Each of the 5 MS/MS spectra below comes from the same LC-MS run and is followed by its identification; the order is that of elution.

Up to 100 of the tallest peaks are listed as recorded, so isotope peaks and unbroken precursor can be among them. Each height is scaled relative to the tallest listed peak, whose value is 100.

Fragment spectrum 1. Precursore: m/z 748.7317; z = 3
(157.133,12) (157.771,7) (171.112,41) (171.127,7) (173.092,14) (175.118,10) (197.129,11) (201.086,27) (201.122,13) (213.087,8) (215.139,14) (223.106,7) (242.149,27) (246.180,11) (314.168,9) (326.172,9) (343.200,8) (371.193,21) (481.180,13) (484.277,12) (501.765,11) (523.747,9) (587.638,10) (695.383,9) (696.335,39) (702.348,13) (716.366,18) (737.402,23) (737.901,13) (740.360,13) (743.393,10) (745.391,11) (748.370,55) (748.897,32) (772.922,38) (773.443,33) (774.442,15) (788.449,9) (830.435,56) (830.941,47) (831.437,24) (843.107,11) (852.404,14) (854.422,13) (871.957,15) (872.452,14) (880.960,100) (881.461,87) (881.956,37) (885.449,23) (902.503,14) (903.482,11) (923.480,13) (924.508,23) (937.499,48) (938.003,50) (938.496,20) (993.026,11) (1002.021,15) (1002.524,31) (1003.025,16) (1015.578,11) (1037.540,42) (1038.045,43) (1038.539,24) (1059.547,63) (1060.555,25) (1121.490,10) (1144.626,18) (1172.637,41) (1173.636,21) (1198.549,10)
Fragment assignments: 175.12 is y1; 1002.52 is y10; 501.77 is y10++; 1059.55 is y11; 1172.64 is y12; 737.40 is y15++; 772.92 is y16++; 830.44 is y17++; 880.96 is y18++; 937.50 is y19++; 1002.02 is y20++; 1037.54 is y21++; 171.11 is b2; 242.15 is b3; 371.19 is b4; 484.28 is b5; 871.96 is y18-H2O++; 993.03 is y20-H2O++; 854.42 is b9-H2O; 343.20 is a4; 173.09 is int. AT; 197.13 is int. LT-H2O; 201.09 is int. AE; 201.12 is int. TV; 215.14 is int. LT; 314.17 is int. AEL; 737.90 is y15++ iso1; 830.94 is y17++ iso1; 831.44 is y17++ iso2; 872.45 is y18-H2O++ iso1; 881.46 is y18++ iso1; 881.96 is y18++ iso2; 938.00 is y19++ iso1; 1038.05 is y21++ iso1; 1038.54 is y21++ iso2; 1060.56 is y11 iso1; 1173.64 is y12 iso1
Rank 1: AVAELTDATTVIGGGDSVNAVKR - confident, 99%
Precursor mass error: -1.1 ppm
Matched intensity: 67%
Taxon: Enterocloster hominis
Residues whose order the peaks leave open: A1-V2, T9-V11, G14-K22

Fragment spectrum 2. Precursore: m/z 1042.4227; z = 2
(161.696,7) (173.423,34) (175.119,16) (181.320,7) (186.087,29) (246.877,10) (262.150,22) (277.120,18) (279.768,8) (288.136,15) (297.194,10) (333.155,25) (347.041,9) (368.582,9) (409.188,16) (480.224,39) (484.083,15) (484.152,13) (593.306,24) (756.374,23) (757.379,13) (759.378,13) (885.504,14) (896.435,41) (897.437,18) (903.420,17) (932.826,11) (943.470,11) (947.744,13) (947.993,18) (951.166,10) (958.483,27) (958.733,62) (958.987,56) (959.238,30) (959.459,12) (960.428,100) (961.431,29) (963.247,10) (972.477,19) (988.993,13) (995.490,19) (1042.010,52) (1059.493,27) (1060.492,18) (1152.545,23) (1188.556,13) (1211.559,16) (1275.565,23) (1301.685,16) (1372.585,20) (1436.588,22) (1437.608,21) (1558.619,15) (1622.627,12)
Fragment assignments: 175.12 is y1; 262.15 is y2; 409.19 is y3; 480.22 is y4; 593.31 is y5; 756.37 is y6; 903.42 is y7; 960.43 is y8; 1059.49 is y9; 1188.56 is y10; 1275.57 is y11; 1436.59 is y12; 1622.63 is y14; 186.09 is b2; 333.16 is b3; 896.44 is y8-CH4SO; 1372.59 is y12-CH4SO; 277.12 is int. FE; 757.38 is y6 iso1; 897.44 is y8-CH4SO iso1; 961.43 is y8 iso1; 1060.49 is y9 iso1
Rank 1: ANFEGEC[+58.0055]SEVGM[+15.9949]YLAM[+15.9949]SR - probable, 90%

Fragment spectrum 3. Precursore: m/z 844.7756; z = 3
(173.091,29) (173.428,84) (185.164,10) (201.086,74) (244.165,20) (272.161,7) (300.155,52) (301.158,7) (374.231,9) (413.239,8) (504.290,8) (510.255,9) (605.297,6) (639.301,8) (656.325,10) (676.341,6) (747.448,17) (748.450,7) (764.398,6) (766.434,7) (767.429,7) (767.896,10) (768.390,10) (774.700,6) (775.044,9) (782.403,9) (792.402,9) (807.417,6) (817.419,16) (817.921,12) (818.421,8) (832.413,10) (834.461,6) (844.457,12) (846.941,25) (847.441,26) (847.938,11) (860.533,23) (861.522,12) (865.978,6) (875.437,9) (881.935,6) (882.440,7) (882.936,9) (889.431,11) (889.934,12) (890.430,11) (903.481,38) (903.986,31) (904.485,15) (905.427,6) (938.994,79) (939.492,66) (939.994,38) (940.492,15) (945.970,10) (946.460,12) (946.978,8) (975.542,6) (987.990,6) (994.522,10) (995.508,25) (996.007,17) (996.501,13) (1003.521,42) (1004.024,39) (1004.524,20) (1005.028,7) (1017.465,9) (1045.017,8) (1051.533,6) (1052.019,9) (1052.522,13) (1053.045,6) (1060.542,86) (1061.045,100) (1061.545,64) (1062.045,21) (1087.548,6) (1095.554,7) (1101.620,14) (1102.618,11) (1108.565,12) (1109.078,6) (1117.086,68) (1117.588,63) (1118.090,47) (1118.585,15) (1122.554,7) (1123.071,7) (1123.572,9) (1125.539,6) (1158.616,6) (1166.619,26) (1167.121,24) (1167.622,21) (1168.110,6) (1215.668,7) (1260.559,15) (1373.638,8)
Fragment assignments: 244.17 is y2; 747.45 is y7; 374.23 is y7++; 860.53 is y8; 766.43 is y14++; 846.94 is y15++; 903.48 is y16++; 938.99 is y17++; 1003.52 is y18++; 1060.54 is y19++; 1117.09 is y20++; 1166.62 is y21++; 201.09 is b2; 300.16 is b3; 413.24 is b4; 656.33 is b6; 1095.55 is b20++; 994.52 is y18-H2O++; 1051.53 is y19-H2O++; 1052.02 is y19-NH3++; 1108.57 is y20-NH3++; 510.26 is b5-NH3; 639.30 is b6-NH3; 173.09 is a2; 272.16 is a3; 504.29 is int. PGLHV; 301.16 is b3 iso1; 748.45 is y7 iso1; 847.44 is y15++ iso1; 847.94 is y15++ iso2; 903.99 is y16++ iso1; 904.49 is y16++ iso2; 939.49 is y17++ iso1; 939.99 is y17++ iso2; 940.49 is y17++ iso3; 1004.02 is y18++ iso1; 1004.52 is y18++ iso2; 1005.03 is y18++ iso3; 1052.52 is y19-NH3++ iso1; 1061.05 is y19++ iso1; 1061.55 is y19++ iso2; 1062.05 is y19++ iso3; 1117.59 is y20++ iso1; 1118.09 is y20++ iso2; 1118.59 is y20++ iso3; 1167.12 is y21++ iso1; 1167.62 is y21++ iso2
Rank 1: AEVLNEALC[+58.0055]TARVEDLPGLHVPK - probable, 90%
Taxon: [Clostridium] asparagiforme

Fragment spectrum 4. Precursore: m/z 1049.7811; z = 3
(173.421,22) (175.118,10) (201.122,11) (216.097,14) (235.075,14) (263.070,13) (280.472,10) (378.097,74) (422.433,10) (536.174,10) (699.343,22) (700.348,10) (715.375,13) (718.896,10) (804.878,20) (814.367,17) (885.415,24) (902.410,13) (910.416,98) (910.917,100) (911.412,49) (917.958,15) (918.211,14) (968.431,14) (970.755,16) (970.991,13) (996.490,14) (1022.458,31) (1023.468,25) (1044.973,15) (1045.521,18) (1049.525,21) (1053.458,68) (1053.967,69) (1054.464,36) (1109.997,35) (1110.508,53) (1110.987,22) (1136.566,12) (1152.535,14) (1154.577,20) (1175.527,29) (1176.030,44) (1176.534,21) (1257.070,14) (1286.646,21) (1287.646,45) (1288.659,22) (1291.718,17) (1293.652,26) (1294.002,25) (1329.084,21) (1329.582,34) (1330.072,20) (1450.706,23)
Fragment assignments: 175.12 is y1; 699.34 is y5; 814.37 is y6; 885.42 is y7; 1022.46 is y8; 910.42 is y15++; 1053.46 is y18++; 1110.00 is y19++; 1175.53 is y20++; 1257.07 is y21++; 1329.08 is y23++; 263.07 is b2; 378.10 is b3; 235.08 is a2; 216.10 is int. TN; 700.35 is y5 iso1; 910.92 is y15++ iso1; 911.41 is y15++ iso2; 1023.47 is y8 iso1; 1053.97 is y18++ iso1; 1054.46 is y18++ iso2; 1110.51 is y19++ iso1; 1176.03 is y20++ iso1; 1176.53 is y20++ iso2; 1329.58 is y23++ iso1
Rank 1: TC[+58.0055]DIGSYMLGNDPDTNEQLHADFEFTR - probable, 90%
Taxon: Enterocloster citroniae

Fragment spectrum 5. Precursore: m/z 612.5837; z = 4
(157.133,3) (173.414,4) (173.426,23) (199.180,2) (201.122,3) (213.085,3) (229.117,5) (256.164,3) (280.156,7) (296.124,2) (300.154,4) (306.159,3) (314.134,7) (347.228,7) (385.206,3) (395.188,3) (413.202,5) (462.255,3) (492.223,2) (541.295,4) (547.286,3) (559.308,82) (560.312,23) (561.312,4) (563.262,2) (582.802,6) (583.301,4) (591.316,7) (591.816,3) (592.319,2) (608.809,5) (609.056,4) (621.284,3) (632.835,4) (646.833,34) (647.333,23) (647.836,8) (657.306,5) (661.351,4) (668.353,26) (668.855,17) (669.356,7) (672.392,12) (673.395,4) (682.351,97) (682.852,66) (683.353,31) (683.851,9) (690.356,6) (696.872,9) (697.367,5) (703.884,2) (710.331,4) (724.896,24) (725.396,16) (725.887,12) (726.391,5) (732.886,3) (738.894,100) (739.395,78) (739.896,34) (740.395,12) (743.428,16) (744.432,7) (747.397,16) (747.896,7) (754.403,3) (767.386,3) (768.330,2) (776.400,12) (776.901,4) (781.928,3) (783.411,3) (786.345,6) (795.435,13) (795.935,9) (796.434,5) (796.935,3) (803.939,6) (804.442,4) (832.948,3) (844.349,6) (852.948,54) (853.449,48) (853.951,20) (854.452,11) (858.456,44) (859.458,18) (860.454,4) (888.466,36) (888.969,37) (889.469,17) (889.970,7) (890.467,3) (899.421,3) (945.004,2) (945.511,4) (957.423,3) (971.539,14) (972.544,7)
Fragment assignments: 347.23 is y3; 462.26 is y4; 559.31 is y5; 280.16 is y5++; 672.39 is y6; 743.43 is y7; 858.46 is y8; 971.54 is y9; 783.41 is y20+++; 547.29 is b8++; 582.80 is b9++; 646.83 is b10++; 682.35 is b11++; 738.89 is b12++; 795.44 is b13++; 852.95 is b14++; 888.47 is b15++; 945.00 is b16++; 541.30 is y5-H2O; 201.12 is int. TV; 213.09 is int. PD; 229.12 is int. ID; 296.12 is int. PDT-H2O; 300.15 is int. IDA; 314.13 is int. PDT; 413.20 is int. PDTV; 560.31 is y5 iso1; 561.31 is y5 iso2; 583.30 is b9++ iso1; 647.33 is b10++ iso1; 647.84 is b10++ iso2; 673.40 is y6 iso1; 682.85 is b11++ iso1; 683.35 is b11++ iso2; 683.85 is b11++ iso3; 739.40 is b12++ iso1; 739.90 is b12++ iso2; 740.40 is b12++ iso3; 744.43 is y7 iso1; 795.94 is b13++ iso1; 796.43 is b13++ iso2; 796.94 is b13++ iso3; 853.45 is b14++ iso1; 853.95 is b14++ iso2; 854.45 is b14++ iso3; 859.46 is y8 iso1; 860.45 is y8 iso2; 888.97 is b15++ iso1; 889.47 is b15++ iso2; 889.97 is b15++ iso3; 945.51 is b16++ iso1; 972.54 is y9 iso1
Rank 1: VRLYRPFC[+58.0055]AQALIDAIPDTVK - probable, 90%
Taxon: Enterocloster citroniae

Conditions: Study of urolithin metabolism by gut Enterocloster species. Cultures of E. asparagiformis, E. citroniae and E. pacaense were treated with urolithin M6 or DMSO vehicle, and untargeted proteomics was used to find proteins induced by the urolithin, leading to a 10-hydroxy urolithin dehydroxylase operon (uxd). Protein digestion was performed with trypsin. Data acquired on Orbitrap Fusion.